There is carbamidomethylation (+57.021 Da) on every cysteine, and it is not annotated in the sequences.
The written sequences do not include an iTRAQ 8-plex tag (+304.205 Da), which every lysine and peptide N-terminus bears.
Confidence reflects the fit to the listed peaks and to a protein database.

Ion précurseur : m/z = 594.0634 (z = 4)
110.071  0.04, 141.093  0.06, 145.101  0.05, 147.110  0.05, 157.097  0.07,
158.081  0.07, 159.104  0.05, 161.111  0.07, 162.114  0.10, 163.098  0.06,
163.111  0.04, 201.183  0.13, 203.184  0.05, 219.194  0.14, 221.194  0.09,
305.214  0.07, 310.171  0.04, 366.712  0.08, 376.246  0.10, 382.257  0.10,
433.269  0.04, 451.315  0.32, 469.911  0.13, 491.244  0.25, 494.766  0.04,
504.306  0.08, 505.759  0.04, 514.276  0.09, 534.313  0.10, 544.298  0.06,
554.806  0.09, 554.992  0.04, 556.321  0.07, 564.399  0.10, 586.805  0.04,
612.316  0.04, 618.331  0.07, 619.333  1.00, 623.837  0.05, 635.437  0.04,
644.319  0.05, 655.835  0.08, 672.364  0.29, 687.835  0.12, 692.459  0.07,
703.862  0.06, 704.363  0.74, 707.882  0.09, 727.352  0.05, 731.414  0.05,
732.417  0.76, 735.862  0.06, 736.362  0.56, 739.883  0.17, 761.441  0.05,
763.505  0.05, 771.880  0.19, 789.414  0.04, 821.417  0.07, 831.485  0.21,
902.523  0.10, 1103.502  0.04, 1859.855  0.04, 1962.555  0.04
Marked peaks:
- y1 +K, 451.315
- y4 +GRV, 763.505
- y4++, 382.257
- y7++ +M(ox)M(ox)D, 586.805
- y8++ +D, 644.319
- y9++ +S, 687.835
- y10++ +P, 736.362
- y10+++, 491.244
- y11++ +A, 771.880
- y12++ +V, 821.417
- b1 +A, 376.246
- b2 +G, 433.269
- b3 +A, 504.306
- b4 +D, 619.333
- b5 +I, 732.417
- b6 +V, 831.485
- b7 +A, 902.523
- y7-CH4SO++, 554.806
- y8-CH4SO++, 612.316
- y9-CH4SO++, 655.835
- y10-CH4SO++, 704.363
- y10-H2O++, 727.352
- y11-CH4SO++, 739.883
- y12-CH4SO++, 789.414
- cleaved tag, 305.214
Candidates:
* AGADIVAPSDM(ox)M(ox)DGRVK	0.99
Monoisotopic mass: 2372.2289 Da; Matched intensity: 66%; Bond coverage: 12 of 16; Order taken from the database: M11-D13, G14-V16

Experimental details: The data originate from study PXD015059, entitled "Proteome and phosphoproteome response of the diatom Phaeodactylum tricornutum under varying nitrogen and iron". The sample material stems from Phaeodactylum tricornutum. The sample: material: cells; fraction: fraction 1. Measurements were performed with LTQ Orbitrap Velos as the instrument.